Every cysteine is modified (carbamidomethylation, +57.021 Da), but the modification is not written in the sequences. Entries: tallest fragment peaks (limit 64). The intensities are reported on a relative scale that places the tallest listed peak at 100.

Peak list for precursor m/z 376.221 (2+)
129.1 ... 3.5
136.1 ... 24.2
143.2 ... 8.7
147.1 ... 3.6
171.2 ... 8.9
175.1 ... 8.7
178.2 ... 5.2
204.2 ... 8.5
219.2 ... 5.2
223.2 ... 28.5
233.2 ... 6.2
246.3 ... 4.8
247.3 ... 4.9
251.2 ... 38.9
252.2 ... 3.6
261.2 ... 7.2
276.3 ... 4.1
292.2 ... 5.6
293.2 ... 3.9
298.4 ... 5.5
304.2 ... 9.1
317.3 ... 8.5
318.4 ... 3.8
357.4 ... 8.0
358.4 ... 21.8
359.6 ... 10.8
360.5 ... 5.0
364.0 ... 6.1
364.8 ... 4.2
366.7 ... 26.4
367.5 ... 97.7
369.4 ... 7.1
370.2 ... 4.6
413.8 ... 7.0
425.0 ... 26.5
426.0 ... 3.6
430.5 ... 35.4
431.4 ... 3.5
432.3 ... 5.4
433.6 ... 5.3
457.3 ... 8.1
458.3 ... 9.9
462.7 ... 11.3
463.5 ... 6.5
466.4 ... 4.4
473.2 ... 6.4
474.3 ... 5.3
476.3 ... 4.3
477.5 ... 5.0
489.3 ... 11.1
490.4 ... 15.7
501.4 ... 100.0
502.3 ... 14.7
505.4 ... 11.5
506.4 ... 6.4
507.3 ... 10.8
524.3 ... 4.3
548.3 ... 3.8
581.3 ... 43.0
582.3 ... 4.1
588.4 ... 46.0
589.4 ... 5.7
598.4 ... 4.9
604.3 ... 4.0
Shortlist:
  YSALLGK | 0.90
PTMs: none
Molecular formula: C35H58N8O10
Calculated monoisotopic mass: 750.4276 Da
Matched intensity: 49%
Cleavages seen: 6 of 6
Observed mass: 750.427 Da
Residues whose order the peaks leave open: none
Annotation:
129.1 y1-H2O
147.1 y1
204.2 y2
223.2 a2
233.2 b2-H2O
251.2 b2
304.2 b3-H2O
317.3 y3
367.5 prec-H2O++
430.5 y4
431.4 y4 M+1
501.4 y5
502.3 y5 M+1
548.3 b5
588.4 y6
589.4 y6 M+1

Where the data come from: Species of origin: Magallana gigas. Gill mitochondria isolated; total proteins separated by 1D PAGE and in-gel trypsin digested (LTQ Orbitrap Classic), or phosphoproteins enriched with Pro-Q Diamond, short 1D PAGE cleanup, in-gel digestion, StageTips; C18 nanoLC, data-dependent CID MS/MS on LTQ Orbitrap Velos. The sample: material: gill mitochondria; extract: phosphoprotein-enriched mitochondrial proteins. The proteins had been digested by trypsin. Low-resolution MS/MS; allow 0.5 m/z on fragment masses.